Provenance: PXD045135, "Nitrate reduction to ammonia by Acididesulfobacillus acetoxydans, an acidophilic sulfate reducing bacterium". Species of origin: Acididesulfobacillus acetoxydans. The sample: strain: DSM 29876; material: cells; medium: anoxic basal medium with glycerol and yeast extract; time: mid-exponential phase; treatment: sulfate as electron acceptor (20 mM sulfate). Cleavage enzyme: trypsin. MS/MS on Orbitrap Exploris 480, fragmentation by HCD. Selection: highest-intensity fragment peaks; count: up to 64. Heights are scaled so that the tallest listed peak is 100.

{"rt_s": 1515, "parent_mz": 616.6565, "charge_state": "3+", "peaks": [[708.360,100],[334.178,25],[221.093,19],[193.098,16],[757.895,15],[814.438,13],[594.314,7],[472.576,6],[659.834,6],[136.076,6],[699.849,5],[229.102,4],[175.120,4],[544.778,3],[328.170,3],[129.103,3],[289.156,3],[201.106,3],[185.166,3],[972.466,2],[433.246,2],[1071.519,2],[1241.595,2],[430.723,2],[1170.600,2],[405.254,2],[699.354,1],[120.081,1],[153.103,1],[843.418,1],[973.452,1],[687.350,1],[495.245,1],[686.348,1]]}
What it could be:
#1 GYLVPMVVEQTNRGER - very high, 99%
Precursor mass error: +6.3 ppm
Matched intensity: 91%
Protein's organism: Acididesulfobacillus acetoxydans
Neutral mass: 1846.948 Da
Fragment assignments: y12^2 = 708.36, b3 = 334.18, b2 = 221.09, a2 = 193.10, y13^2 = 757.90, y14^2 = 814.44, y10^2 = 594.31, y11^2 = 659.83, imm Y = 136.08, y12-NH3^2 = 699.85, int(PM) = 229.10, y1 = 175.12, y9^2 = 544.78, int(VPM) = 328.17, int(PM-CO) = 201.11, b4 = 433.25, y9-NH3 = 1071.52, y7^2 = 430.72, y10-NH3 = 1170.60, a4 = 405.25, y12-H2O^2 = 699.35, y7-NH3 = 843.42, y8^2 = 495.25